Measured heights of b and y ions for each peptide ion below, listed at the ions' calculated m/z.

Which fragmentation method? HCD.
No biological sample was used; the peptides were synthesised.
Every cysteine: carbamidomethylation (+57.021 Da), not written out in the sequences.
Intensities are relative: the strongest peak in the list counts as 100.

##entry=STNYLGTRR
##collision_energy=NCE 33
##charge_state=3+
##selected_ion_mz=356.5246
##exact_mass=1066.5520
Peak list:
166.114 / 1 = y2 2+
175.119 / 77 = y1
189.087 / 15 = b2
216.638 / 1 = y3 2+
245.148 / 35 = y4 2+
301.690 / 37 = y5 2+
331.220 / 2 = y2
383.222 / 60 = y6 2+
440.243 / 100 = y7 2+
489.289 / 30 = y4
490.767 / 32 = y8 2+
602.373 / 16 = y5
765.437 / 3 = y6
879.480 / 1 = y7
//

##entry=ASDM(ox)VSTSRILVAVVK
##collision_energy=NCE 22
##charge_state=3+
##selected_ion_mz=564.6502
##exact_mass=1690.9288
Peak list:
147.113 / 3 = y1
159.076 / 25 = b2
173.128 / 5 = y3 2+
421.139 / 5 = b4
492.832 / 5 = y9 2+
515.355 / 3 = y5
520.207 / 12 = b5
532.756 / 11 = b10 2+
586.872 / 68 = y11 2+
628.439 / 5 = y6
636.406 / 42 = y12 2+
709.924 / 28 = y13 2+
767.437 / 100 = y14 2+
810.953 / 20 = y15 2+
//

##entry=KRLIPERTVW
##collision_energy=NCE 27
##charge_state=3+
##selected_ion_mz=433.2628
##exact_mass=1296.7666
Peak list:
199.647 / 3 = b3 2+
205.097 / 37 = y1
256.189 / 21 = b4 2+
285.203 / 3 = b2
304.166 / 1 = y2
304.716 / 5 = b5 2+
369.237 / 2 = b6 2+
394.208 / 57 = y6 2+
398.287 / 8 = b3
447.288 / 6 = b7 2+
497.811 / 21 = b8 2+
511.371 / 27 = b4
547.346 / 100 = b9 2+
561.314 / 10 = y4
585.343 / 7 = y9 2+
690.357 / 19 = y5
737.467 / 1 = b6
787.410 / 86 = y6
//

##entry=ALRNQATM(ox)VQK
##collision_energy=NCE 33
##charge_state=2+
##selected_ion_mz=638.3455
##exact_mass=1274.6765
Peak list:
147.113 / 72 = y1
275.171 / 59 = y2
341.230 / 19 = b3
374.240 / 28 = y3
378.212 / 15 = b7 2+
451.729 / 43 = b8 2+
455.272 / 22 = b4
583.331 / 29 = b5
654.368 / 40 = b6
755.416 / 77 = b7
902.451 / 100 = b8
1001.520 / 87 = b9
1129.578 / 46 = b10
//

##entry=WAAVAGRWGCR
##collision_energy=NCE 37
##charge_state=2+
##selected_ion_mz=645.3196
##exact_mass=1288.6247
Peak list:
175.119 / 64 = y1
258.124 / 100 = b2
329.161 / 90 = b3
392.171 / 13 = y3
396.190 / 10 = y6 2+
428.229 / 9 = b4
481.243 / 11 = y8 2+
516.761 / 17 = y9 2+
552.280 / 23 = y10 2+
578.250 / 30 = y4
1115.520 / 19 = b10
//

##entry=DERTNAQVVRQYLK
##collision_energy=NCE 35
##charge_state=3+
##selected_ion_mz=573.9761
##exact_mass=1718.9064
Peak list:
147.113 / 100 = y1
245.077 / 11 = b2
260.197 / 20 = y2
517.311 / 5 = y8 2+
585.305 / 17 = b10 2+
616.269 / 7 = b5
649.334 / 36 = b11 2+
687.306 / 10 = b6
707.420 / 6 = y5
730.866 / 34 = b12 2+
787.408 / 21 = b13 2+
806.488 / 9 = y6
815.364 / 6 = b7
905.557 / 8 = y7
//